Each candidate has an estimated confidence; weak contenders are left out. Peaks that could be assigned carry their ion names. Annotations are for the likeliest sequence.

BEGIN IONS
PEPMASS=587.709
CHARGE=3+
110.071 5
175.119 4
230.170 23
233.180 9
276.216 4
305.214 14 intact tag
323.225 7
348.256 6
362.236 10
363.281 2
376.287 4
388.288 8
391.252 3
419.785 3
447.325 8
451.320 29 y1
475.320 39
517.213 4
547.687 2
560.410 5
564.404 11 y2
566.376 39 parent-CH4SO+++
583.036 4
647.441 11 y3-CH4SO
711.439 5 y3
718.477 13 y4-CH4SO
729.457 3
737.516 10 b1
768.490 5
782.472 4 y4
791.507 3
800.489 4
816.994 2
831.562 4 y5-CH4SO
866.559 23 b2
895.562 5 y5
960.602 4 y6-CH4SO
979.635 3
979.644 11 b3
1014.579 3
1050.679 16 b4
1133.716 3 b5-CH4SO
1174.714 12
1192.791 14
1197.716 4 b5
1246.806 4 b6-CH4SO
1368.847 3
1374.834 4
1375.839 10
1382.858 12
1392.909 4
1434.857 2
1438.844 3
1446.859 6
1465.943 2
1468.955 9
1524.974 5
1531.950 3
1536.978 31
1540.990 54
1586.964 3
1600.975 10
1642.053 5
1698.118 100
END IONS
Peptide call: [+304.2071]-K[+304.2071]EIAM[+15.9949]IK[+304.2071]
Confidence: firm
PTMs: a TMTpro tag on the N-terminus, a TMTpro tag on K1, oxidation on M5 and a TMTpro tag on K7; Calculated mass: 1760.1052 Da; Protein's organism: Mus musculus; Order taken from the database: none

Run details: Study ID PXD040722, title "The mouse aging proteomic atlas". Sample origin: Mus musculus. Sample details: strain: C57BL/6J; genotype: wild type; mixed in run: ages 6, 15, 24 and 30 months. Protease: trypsin. Note that the instrument was Orbitrap Fusion Lumos.